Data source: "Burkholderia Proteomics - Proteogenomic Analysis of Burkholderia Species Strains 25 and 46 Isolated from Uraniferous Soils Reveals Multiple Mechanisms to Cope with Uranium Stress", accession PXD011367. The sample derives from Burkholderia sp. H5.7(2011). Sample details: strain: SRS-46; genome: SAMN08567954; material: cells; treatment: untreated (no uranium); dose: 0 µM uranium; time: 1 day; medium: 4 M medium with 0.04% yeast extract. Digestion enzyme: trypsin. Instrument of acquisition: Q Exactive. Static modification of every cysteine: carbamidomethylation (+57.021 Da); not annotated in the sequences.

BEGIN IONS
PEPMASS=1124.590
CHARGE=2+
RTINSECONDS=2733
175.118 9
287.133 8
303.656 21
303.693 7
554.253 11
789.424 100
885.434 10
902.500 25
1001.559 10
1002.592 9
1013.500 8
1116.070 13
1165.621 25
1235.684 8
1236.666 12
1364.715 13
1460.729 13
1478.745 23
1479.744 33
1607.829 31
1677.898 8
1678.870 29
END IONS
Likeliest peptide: TNAANVAKDQAYVIPFEQLR
Probability correct: 90%
Modifications: none
Monoisotopic mass: 2247.1648 Da
Share of listed intensity explained: 66%
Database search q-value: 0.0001
Neutral mass: 2247.165 Da
Residues whose order the peaks leave open: T1-A3, A4-V6, A7-K8, A11-Y12, P15-L19
Assignments:
175.118: y1
789.424: y6
902.500: y7
1001.559: y8
1235.684: y10
1478.745: y12
1677.898: y14
287.133: b3
885.434: b9
1013.500: b10
1460.729: y12-H2O
554.253: b6-NH3
1116.070: p-NH3^2+
1479.744: y12 M+1